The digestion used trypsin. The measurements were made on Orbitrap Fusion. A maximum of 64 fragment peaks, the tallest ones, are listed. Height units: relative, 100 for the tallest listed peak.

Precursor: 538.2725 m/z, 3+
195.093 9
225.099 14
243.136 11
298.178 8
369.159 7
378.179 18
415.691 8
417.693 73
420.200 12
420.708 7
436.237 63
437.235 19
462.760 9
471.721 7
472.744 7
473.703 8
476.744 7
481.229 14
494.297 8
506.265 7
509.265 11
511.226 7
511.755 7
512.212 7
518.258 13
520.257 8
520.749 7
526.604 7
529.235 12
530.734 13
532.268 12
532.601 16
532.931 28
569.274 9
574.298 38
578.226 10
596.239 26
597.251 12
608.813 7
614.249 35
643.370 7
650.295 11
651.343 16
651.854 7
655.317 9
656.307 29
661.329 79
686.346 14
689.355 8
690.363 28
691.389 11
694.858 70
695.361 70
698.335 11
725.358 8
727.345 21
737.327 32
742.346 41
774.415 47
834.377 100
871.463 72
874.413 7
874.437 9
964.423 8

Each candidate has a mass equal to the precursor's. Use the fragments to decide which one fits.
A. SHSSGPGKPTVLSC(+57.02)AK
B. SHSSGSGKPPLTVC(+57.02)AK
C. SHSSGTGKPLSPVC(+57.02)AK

Answer: C (SHSSGTGKPLSPVC(+57.02)AK).

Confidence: confident
Matched peaks: b2 = 225.099, y3 = 378.179, b9²⁺ = 420.200, y8²⁺ = 436.237, b10²⁺ = 476.744, int(PLSPV) = 494.297, b11²⁺ = 520.257, parent-H2O³⁺ = 532.268, parent-NH3³⁺ = 532.601, parent-NH3³⁺ 13C = 532.931, y5 = 574.298, b7-H2O = 596.239, b7 = 614.249, y13²⁺ = 651.343, y6 = 661.329, y14-NH3²⁺ = 686.346, y14²⁺ = 694.858, y14²⁺ 13C = 695.361, b14²⁺ = 698.335, b8 = 742.346, y7 = 774.415, y8 = 871.463
Likely co-fragmented peptide: DSFASEHGAR (2+), giving y5 = 569.274, y6 = 656.307, y7 = 727.345, y8 = 874.413